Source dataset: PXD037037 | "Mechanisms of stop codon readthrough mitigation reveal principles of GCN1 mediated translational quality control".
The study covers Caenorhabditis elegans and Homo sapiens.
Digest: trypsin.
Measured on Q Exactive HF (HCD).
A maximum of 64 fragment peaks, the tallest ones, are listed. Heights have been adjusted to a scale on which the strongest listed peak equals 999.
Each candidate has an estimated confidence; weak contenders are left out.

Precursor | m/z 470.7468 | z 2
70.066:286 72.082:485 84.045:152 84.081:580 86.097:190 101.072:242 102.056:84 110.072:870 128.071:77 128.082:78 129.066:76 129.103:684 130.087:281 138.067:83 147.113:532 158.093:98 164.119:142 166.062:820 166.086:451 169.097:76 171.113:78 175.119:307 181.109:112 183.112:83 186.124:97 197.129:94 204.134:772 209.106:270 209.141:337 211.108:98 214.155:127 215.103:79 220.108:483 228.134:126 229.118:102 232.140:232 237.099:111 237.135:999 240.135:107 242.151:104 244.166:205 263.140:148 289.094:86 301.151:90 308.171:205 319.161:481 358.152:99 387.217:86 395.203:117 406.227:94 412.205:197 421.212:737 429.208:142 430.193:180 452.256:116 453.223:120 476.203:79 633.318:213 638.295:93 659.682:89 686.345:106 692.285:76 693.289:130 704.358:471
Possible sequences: {"VHASVQN(deam)GK": "99%"}
Elemental formula: C39H65N13O14 | Matched intensity: 59% | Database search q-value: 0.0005 | Protein: EGF-like domain-containing protein C02B10.3 (C02B10.3, O44443) | Protein positions: 81-89 | Organism: Caenorhabditis elegans | Neutral mass: 939.479 Da
Annotated peaks: 72.082 -> Imm-V, 84.045 -> Imm-Q-NH3, 84.081 -> Imm-K-NH3, 101.072 -> Imm-Q, 110.072 -> Imm-H, 129.103 -> y1-H2O, 130.087 -> y1-NH3, 147.113 -> y1, 186.124 -> y2-H2O, 204.134 -> y2, 209.141 -> a2, 228.134 -> int(VQ), 237.135 -> b2, 301.151 -> y3-H2O, 308.171 -> b3, 319.161 -> y3, 395.203 -> b4, 412.205 -> y8-H2O++, 421.212 -> y8++, 429.208 -> y4-H2O, 430.193 -> y4-NH3, 633.318 -> y6, 686.345 -> y7-H2O, 704.358 -> y7